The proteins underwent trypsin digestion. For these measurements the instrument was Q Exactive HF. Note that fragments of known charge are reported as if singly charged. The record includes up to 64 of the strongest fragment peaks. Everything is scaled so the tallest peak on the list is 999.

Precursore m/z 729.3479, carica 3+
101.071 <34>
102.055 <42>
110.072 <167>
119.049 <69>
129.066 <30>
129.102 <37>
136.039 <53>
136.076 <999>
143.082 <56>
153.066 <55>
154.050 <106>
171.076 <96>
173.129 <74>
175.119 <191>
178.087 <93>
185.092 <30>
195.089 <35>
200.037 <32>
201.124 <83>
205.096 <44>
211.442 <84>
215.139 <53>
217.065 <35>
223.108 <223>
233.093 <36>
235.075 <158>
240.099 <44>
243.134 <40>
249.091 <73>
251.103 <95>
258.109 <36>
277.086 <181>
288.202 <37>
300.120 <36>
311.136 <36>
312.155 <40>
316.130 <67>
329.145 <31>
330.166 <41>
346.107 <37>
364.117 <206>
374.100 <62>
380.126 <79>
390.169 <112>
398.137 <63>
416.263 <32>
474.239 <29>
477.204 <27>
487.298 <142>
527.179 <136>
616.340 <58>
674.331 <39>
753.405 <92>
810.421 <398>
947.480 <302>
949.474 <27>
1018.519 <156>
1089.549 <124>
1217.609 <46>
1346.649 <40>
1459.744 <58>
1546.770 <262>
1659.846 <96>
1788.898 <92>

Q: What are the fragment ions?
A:
  175.119 y1 +R
  288.202 y2 +I
  416.263 y3 +Q
  487.298 y4 +A
  616.340 y5 +E
  753.405 y6 +H
  810.421 y7 +G
  947.480 y8 +H
  474.239 y8²⁺
  1018.519 y9 +A
  1089.549 y10 +A
  1217.609 y11 +Q
  1346.649 y12 +E
  1459.744 y13 +L
  1546.770 y14 +S
  1659.846 y15 +I
  1788.898 y16 +E
  251.103 b2 +YS
  398.137 b3 +M(ox)
  527.179 b4 +E
  233.093 b2-H2O
  380.126 b3-H2O
  223.108 a2
  143.082 int(AA)
  173.129 int(IS-CO)
  195.089 int(HG)
  201.124 int(IS)
  215.139 int(EI-CO)
  217.065 int(SM(ox)-H2O)
  235.075 int(SM(ox))
  240.099 int(EQ-H2O)
  243.134 int(EI)
  249.091 int(M(ox)E-CO)
  258.109 int(EQ)
  277.086 int(M(ox)E)
  311.136 int(EQA-H2O)
  312.155 int(EIS-H2O)
  329.145 int(EQA)
  330.166 int(EIS)
  346.107 int(SM(ox)E-H2O)
  364.117 int(SM(ox)E)
  390.169 int(M(ox)EI)
  477.204 int(SM(ox)EI)
  101.071 Q immonium
  102.055 E immonium
  110.072 H immonium
  136.076 Y immonium

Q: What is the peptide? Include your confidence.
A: YSM(ox)EISLEQAAHGHEAQIR
How sure: confident